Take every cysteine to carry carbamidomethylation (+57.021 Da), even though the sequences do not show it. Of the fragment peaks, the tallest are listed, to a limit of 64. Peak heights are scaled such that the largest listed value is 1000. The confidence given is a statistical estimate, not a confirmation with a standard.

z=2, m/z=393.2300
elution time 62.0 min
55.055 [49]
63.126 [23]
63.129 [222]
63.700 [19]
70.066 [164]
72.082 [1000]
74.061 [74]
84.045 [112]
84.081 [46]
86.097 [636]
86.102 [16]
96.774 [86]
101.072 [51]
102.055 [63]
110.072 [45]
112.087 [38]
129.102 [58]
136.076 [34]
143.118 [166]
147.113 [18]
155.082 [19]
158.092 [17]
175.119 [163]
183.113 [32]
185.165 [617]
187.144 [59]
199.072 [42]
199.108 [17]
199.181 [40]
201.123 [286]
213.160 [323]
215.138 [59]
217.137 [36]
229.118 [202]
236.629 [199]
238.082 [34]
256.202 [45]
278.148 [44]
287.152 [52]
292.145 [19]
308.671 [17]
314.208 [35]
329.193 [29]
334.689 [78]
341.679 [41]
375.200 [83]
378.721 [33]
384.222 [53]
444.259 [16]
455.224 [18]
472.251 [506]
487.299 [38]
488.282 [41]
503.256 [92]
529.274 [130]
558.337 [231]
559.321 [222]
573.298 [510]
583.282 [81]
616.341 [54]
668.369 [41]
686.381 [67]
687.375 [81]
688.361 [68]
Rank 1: VLTPARE (probable, 85%)
Calculated mass: 784.4443 Da | Bond coverage: 4 of 6 | Precursor neutral mass: 784.445 Da | Specificity: one end was not made by the enzyme
Peak annotations:
72.08: immonium V
86.10: immonium L/I
185.17: a2
573.30: y5
472.25: y4
213.16: b2
236.63: y4(2+)
70.07: immonium P
84.05: immonium E-H2O
375.20: y3
334.69: y6-H2O(2+)
74.06: immonium T
686.38: y6
102.06: immonium E
215.14: int(LT)
187.14: int(LT-CO)
384.22: precursor-H2O(2+)
287.15: y5(2+)
278.15: y5-H2O(2+)
668.37: y6-H2O
112.09: immonium R-NH3
314.21: b3
455.22: y4-NH3
199.11: int(TP)

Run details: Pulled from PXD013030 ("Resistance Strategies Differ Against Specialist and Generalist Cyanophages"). Sample conditions: organism: Synechococcus; treatment: cyanophage infection. The protease used was trypsin. Data were collected with HCD fragmentation on Q Exactive.